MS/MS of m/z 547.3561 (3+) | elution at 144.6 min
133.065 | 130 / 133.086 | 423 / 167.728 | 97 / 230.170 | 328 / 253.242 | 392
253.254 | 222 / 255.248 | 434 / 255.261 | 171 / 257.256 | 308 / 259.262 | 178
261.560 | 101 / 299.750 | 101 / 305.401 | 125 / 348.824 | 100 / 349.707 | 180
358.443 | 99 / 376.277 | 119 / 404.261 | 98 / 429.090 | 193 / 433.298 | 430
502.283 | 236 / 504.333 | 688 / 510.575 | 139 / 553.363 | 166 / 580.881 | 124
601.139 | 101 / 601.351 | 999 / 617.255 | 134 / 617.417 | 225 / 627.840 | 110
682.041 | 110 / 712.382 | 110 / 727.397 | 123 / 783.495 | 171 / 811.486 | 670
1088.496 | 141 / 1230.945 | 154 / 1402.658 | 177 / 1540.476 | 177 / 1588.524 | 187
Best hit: [TMT6plex]-QSGVPLLVLAGK[TMT6plex]
Reliability: 99%
Calculated mass: 1639.0438 Da | Precursor mass error: +1.6 ppm | Bond coverage: 7 of 11 | From protein: aconitate hydratase (A0A3Q2DEW0) | Organism: Cyprinodon variegatus | Measured neutral mass: 1639.046 Da
Ion assignments: whole tag at 230.170, y1 at 376.277, y2 at 433.298, b3 at 502.283, y3 at 504.333, b4 at 601.351, y4 at 617.417, a6 at 783.495, b6 at 811.486

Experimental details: The specimen is from Cyprinodon variegatus. Sample conditions: run type: fraction series; material: liver; sex: male; TMT mix: 5 ethinyl estradiol 100 ng/L pools and 5 solvent control (DMSO) pools; time: 7 days exposure. The enzyme used for digestion was trypsin. MS used: LTQ Orbitrap Elite.